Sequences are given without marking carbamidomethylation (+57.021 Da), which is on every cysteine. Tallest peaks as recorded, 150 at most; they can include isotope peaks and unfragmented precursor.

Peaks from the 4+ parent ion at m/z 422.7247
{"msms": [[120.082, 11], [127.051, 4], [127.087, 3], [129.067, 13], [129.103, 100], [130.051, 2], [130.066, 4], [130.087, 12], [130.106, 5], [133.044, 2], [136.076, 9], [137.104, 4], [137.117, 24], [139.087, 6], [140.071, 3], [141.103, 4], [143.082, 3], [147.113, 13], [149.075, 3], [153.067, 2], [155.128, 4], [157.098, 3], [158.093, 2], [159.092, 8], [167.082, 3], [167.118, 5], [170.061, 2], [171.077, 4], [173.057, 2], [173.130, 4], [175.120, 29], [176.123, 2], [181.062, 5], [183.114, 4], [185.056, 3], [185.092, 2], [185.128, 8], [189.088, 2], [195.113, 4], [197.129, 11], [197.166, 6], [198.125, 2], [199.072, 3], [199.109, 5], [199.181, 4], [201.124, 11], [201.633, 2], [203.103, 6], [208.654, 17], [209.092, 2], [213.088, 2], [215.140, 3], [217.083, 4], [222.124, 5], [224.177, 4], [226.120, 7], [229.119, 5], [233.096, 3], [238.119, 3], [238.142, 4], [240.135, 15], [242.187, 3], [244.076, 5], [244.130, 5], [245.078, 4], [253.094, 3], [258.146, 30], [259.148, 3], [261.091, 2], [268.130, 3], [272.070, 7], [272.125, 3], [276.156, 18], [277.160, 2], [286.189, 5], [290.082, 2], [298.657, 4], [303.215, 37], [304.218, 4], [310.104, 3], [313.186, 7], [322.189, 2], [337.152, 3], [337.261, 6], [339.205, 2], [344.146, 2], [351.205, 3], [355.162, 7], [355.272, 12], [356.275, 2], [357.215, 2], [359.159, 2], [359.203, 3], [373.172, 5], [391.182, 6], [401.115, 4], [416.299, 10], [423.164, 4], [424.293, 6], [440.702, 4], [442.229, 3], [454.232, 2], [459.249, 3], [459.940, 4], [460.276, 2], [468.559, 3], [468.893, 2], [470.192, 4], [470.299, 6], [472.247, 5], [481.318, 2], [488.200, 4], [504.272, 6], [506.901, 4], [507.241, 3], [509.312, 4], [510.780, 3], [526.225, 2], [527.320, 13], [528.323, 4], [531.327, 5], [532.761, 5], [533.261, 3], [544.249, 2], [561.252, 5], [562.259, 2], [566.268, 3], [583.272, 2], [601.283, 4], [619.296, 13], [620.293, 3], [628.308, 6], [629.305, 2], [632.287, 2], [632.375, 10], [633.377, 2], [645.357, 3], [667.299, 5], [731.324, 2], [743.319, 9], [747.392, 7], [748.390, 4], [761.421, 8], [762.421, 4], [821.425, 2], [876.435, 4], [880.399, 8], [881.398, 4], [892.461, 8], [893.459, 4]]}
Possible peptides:
1. KLLDGPSTEKDLDEK, 99%
Modifications: none; Elemental formula: C72H122N18O28; Calculated mass: 1686.8676 Da; Mass error: +1.2 ppm; Bonds covered: 12 of 14; Species: Homo sapiens; Stretches of unproven order: K1-L2, S7-T8
Fragment assignments:
129.10: y1-H2O+
130.07: y2-NH3++
130.09: y1-NH3+
147.11: y1+
224.18: b2-H2O+
242.19: b2+
258.15: y2-H2O+
259.15: y2-H2O+ isotope
276.16: y2+
277.16: y2+ isotope
337.26: b3-H2O+
344.15: int. DLD
355.27: b3+
356.28: b3+ isotope
357.22: int. KDL
373.17: y3-H2O+
391.18: y3+
470.30: b4+
504.27: y4+
509.31: b5-H2O+
527.32: b5+
528.32: b5+ isotope
532.76: y9++
533.26: y9++ isotope
601.28: y5-H2O+
619.30: y5+
747.39: y6+
748.39: y6+ isotope
876.44: y7+

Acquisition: Origin (species): Homo sapiens. The sample: material: cultured colon cancer cells; method: Q Exactive LC-MS/MS. The proteins were cleaved with trypsin. Fragmented using HCD.